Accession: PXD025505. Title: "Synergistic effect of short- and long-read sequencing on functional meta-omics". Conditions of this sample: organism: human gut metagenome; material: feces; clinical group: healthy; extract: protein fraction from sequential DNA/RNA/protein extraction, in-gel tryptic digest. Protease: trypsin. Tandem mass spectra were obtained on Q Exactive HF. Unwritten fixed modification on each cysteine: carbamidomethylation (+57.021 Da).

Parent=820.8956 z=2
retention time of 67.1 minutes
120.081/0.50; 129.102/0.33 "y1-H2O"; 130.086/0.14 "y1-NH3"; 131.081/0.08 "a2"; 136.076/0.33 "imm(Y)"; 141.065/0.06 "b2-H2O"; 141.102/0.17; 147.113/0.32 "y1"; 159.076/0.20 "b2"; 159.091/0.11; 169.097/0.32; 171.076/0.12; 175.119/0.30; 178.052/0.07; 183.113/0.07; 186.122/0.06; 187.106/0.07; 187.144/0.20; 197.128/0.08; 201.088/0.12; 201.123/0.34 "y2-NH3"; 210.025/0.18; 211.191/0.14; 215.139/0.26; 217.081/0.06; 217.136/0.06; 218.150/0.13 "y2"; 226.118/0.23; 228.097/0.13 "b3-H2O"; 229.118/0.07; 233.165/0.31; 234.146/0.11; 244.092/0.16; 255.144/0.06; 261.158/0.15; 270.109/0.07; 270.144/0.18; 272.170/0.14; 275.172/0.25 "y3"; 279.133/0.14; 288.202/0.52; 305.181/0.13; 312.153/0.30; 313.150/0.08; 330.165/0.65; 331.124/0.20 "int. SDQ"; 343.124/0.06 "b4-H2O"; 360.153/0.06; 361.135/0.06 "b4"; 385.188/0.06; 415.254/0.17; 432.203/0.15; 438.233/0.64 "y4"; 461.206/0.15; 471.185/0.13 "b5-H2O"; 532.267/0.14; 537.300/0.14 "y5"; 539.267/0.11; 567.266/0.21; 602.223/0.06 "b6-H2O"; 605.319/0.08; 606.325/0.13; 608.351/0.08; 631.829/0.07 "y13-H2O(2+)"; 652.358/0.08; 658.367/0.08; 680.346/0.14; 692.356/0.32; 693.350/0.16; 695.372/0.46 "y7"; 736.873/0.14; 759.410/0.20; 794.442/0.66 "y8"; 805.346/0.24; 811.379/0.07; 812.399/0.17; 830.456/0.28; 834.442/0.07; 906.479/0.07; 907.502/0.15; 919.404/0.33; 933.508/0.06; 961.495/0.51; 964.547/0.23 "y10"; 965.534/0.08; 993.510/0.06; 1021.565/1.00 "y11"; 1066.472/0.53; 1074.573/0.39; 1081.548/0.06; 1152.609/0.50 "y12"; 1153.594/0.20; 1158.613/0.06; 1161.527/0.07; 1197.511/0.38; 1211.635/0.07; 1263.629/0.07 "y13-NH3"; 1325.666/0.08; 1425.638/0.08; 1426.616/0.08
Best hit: GTSDQMGGIVSAVYGAK (confidence 0.90)
Modifications: none; Chemical formula: C69H113N19O25S; Calculated monoisotopic mass: 1639.7876 Da; Precursor mass error: -6.7 ppm; Explained intensity: 34%; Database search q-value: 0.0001